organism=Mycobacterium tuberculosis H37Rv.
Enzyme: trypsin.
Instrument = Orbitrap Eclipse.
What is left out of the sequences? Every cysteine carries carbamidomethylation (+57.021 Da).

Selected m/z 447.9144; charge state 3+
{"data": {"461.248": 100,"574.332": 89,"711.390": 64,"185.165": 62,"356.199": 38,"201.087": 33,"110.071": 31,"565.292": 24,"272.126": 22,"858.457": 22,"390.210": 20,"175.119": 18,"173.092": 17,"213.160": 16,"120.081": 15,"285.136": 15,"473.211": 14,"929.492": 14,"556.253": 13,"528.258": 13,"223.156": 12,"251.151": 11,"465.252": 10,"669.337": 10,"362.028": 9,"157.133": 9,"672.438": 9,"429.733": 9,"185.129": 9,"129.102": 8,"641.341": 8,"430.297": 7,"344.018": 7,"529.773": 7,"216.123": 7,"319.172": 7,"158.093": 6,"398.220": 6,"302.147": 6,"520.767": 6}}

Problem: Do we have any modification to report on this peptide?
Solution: Negative.

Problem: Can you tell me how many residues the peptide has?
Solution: Residues: 13.

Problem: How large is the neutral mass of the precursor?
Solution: 1340.721 Da, which is the difference m/z − 1.00728 multiplied by 3.

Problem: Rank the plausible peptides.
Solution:
  VLAEAFHIAASGR (secure, 99%)

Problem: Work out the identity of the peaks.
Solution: {"y1": 175.12, "y3": 319.17, "y4": 390.21, "y5": 461.25, "y6": 574.33, "y7": 711.39, "y7 2+": 356.20, "y8": 858.46, "y8 2+": 429.73, "y9": 929.49, "y9 2+": 465.25, "y10 2+": 529.77, "y11 2+": 565.29, "b2": 213.16, "y1-NH3": 158.09, "y3-NH3": 302.15, "y10-H2O 2+": 520.77, "a2": 185.17, "internal-LA-CO": 157.13, "internal-AE-CO": 173.09, "internal-LA": 185.13, "internal-AE": 201.09, "internal-HI-CO": 223.16, "internal-HI": 251.15, "internal-AEA": 272.13, "internal-FH": 285.14, "internal-FHI": 398.22, "H immonium": 110.07, "F immonium": 120.08}

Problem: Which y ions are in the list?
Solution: y1, y3, y4, y5, y6, y7, y8, y9, y10 and y11.